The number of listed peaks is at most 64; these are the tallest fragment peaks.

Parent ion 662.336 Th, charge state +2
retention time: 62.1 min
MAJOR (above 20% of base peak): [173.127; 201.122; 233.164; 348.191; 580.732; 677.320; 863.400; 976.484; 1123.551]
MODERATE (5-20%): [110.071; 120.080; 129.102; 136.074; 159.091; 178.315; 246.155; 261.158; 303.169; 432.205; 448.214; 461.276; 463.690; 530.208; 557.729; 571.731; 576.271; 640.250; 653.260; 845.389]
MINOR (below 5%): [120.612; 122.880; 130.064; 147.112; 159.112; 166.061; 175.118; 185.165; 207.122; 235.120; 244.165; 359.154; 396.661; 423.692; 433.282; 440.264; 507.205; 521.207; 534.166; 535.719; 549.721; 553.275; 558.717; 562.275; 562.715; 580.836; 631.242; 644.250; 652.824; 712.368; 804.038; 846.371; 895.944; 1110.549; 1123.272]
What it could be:
#1 TVFIWTQSDAR - 0.99
Modified residues: none | Chemical formula: C60H90N16O18 | Backbone bonds with an ion: 8 of 10 | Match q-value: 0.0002 | Residues whose order the peaks leave open: T1-V2, S8-D9
Interpreted peaks:
imm(F) 120.080
imm(W) 159.091
a2 173.127
y1 175.118
b2 201.122
int FI-CO 233.164
y2 246.155
int FI 261.158
b3 348.191
y7-NH3++ 423.692
y7++ 432.205
a4 433.282
y4 448.214
b4 461.276
y9-H2O++ 553.275
y9++ 562.275
y5 576.271
y6 677.320
y7-H2O 845.389
y7-NH3 846.371
y7 863.400
y8 976.484
y9 1123.551

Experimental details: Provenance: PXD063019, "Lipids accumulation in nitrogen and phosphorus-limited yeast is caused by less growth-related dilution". The study's record names Yarrowia lipolytica and Rhodotorula toruloides. Recorded for this sample: strain: IFO0880; material: cells; method: label-free data-dependent acquisition, Orbitrap Fusion Lumos. The protease used was trypsin. Fragmentation method: HCD.